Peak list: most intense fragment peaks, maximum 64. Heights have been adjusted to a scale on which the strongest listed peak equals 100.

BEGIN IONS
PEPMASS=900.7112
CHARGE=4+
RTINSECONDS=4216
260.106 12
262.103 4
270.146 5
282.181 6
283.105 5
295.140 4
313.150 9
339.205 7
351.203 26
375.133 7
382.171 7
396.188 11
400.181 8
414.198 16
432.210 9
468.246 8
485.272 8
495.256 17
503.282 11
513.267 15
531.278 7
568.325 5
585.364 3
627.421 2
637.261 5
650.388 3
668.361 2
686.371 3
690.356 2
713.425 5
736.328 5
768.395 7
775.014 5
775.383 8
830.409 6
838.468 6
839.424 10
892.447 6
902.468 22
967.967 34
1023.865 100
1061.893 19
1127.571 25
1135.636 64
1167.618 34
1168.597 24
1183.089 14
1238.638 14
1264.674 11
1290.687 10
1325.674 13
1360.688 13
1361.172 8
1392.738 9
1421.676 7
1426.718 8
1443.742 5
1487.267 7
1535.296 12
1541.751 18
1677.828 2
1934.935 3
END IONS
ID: VGSSSLPSSSMFVLGRTEEKQQEPVTSTSLVFGK (very likely)
Chemical formula: C156H255N41O54S
Precursor mass error: -0.9 ppm
Bond coverage: 10 of 33
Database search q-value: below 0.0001
Source protein: Nuclear pore complex protein Nup153 (Nup153, E9Q3G8)
Location: 1076-1109
Species: Mus musculus
Measured neutral mass: 3598.816 Da
Order taken from the database: V1-L6, P7-M11, F12-V13, L14-Q21, P24-T26, S27-T28, L30-V31, F32-K34
Fragment matches: {"int(SSS)": 262.103, "y5++": 282.181, "b4-H2O+": 313.150, "y3+": 351.203, "b5-H2O+": 400.181, "a6+": 503.282, "b6-H2O+": 513.267, "b6+": 531.278, "y11++": 568.325, "int(PSSSMF)": 637.261, "y6+": 650.388, "y8+": 838.468, "b19-NH3++": 967.967, "y28+++": 1023.865, "y11+": 1135.636, "y21++": 1167.618, "y12+": 1264.674, "y23++": 1290.687, "y13+": 1392.738, "y28++": 1535.296}
Further peaks fit a co-eluting peptide: MQDTSASFGYQLDLPK, charge 2, m/z 900.93; its peaks: b2+ 260.106, b3+ 375.133, y5+ 585.364, y11+ 1238.638, y12+ 1325.674, y13+ 1426.718, y14+ 1541.751

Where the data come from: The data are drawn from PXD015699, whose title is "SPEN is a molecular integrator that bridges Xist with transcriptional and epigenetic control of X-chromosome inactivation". The sample is from Mus musculus. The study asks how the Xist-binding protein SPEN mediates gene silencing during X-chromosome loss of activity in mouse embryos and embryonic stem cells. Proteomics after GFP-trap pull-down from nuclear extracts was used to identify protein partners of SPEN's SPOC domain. The sample: material: nuclear extract; extract: GFP-trap immunoprecipitate. The protein sample was treated with trypsin for digestion. Fragment spectra were generated by HCD and measured on Q Exactive HF-X.